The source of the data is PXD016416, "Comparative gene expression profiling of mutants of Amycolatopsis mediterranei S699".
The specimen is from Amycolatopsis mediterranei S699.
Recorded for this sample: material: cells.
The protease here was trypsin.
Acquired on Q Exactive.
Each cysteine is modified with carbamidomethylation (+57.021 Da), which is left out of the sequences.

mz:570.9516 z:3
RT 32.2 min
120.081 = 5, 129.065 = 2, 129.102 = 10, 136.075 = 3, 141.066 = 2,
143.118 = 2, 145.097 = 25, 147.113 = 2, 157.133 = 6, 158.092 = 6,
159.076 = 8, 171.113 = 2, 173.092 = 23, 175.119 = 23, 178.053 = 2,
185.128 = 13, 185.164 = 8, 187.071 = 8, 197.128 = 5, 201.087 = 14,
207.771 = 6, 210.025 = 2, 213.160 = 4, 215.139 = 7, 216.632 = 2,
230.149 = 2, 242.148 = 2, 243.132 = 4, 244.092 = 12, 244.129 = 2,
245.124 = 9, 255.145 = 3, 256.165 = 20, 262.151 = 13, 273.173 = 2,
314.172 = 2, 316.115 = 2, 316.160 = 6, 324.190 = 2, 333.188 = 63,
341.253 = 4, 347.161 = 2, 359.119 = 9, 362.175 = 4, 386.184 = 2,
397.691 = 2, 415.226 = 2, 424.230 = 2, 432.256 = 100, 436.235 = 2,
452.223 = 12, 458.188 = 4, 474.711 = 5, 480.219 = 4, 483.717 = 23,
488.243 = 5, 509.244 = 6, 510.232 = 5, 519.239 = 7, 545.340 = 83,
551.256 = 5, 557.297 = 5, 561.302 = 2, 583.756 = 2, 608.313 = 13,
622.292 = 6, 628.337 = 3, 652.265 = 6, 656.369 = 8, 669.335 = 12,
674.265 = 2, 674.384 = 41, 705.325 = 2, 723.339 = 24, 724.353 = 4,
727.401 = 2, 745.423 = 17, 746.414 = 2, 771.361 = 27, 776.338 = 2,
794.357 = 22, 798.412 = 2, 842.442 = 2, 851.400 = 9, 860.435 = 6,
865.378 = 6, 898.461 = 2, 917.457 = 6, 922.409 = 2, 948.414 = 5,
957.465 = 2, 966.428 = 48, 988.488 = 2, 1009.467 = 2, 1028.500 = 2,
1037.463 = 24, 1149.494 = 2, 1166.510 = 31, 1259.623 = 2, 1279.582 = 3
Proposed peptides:
1) TAAAHGVDAGDAELVASR (0.99)
Formula: C70H115N23O27
Mass error: -0.2 ppm
Backbone bonds with an ion: 15 of 17
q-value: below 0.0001
Species: Amycolatopsis mediterranei
Ion assignments:
int. AG	129.07
int. AS-H2O	141.07
int. VA-CO	143.12
a2	145.10
y1-NH3	158.09
int. AS	159.08
int. VA	171.11
b2	173.09
y1	175.12
int. LV-CO	185.16
int. DA	187.07
int. AE	201.09
int. LV	213.16
int. EL-CO	215.14
y4 2+	216.63
int. EL	243.13
int. DAG	244.09
b3	244.13
y2-NH3	245.12
y2	262.15
y5 2+	273.17
int. AEL	314.17
int. DAE	316.12
y3-NH3	316.16
y3	333.19
int. DAGD	359.12
b8 2+	362.18
b9 2+	397.69
y4-NH3	415.23
a5	424.23
y4	432.26
b5	452.22
b11-H2O 2+	474.71
b11 2+	483.72
b6	509.24
b12-H2O 2+	510.23
b12 2+	519.24
y5	545.34
b13 2+	583.76
b7	608.31
y6-H2O	656.37
y6	674.38
b8-H2O	705.33
b8	723.34
y7-H2O	727.40
y7	745.42
y8-H2O	842.44
b10	851.40
y9	917.46
b11-H2O	948.41
b11	966.43
a12	1009.47
b12	1037.46
b13	1166.51
y13	1259.62
b14	1279.58